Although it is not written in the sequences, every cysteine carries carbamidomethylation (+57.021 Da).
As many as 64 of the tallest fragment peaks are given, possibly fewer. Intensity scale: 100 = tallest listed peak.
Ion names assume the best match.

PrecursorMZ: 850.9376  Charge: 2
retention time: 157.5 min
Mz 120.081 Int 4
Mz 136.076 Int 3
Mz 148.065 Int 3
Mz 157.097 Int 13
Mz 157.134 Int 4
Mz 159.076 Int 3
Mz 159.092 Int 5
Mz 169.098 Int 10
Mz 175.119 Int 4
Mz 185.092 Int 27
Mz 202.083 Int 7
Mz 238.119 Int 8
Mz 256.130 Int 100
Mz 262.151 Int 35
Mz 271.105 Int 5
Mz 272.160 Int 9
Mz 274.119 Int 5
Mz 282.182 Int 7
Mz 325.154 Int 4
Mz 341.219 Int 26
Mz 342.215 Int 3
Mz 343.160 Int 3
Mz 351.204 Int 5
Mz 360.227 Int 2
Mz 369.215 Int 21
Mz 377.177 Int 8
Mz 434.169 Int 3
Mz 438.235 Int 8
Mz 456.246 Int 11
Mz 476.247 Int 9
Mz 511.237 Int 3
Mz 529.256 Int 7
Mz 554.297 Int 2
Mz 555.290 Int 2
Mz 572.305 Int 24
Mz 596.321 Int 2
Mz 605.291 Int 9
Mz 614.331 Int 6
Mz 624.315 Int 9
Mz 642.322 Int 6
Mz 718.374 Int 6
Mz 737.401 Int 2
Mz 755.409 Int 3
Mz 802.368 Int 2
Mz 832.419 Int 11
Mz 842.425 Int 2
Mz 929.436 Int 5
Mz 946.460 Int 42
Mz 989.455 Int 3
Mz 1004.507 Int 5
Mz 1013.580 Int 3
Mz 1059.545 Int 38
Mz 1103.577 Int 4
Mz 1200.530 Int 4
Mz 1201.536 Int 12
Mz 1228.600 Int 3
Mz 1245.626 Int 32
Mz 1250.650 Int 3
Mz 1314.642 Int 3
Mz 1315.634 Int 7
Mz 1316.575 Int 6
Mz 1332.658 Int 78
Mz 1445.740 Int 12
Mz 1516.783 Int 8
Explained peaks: 175.119 [y1], 262.151 [y2], 377.177 [y3], 476.247 [y4], 605.291 [y5], 718.374 [y6], 832.419 [y7], 946.460 [y8], 1059.545 [y9], 1245.626 [y10], 1332.658 [y11], 1445.740 [y12], 1516.783 [y13], 185.092 [b2], 256.130 [b3], 369.215 [b4], 456.246 [b5], 642.322 [b6], 755.409 [b7], 929.436 [y8-NH3], 1228.600 [y10-NH3], 1314.642 [y11-H2O], 1315.634 [y11-NH3], 238.119 [b3-H2O], 351.204 [b4-H2O], 438.235 [b5-H2O], 624.315 [b6-H2O], 737.401 [b7-H2O], 157.097 [a2], 341.219 [a4], 614.331 [a6], 842.425 [precursor-NH3++], 169.098 [internal-PA], 272.160 [internal-AIS], 274.119 [internal-SW], 282.182 [internal-PAI], 555.290 [internal-PAISW], 159.092 [Imm-W]
Leading candidate: SPAISWINNLEVDSR (confidence 0.99)
Modifications: none
Theoretical neutral mass: 1699.8529 Da
Share of listed intensity explained: 82%
Precursor neutral mass: 1699.861 Da
Order taken from the database: S1-P2

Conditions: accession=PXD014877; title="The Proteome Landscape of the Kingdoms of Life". Conditions of this sample: organism: Gallus gallus; fraction: high-pH fraction 7. The peptides come from proteins digested with trypsin. Acquired on Q Exactive with HCD.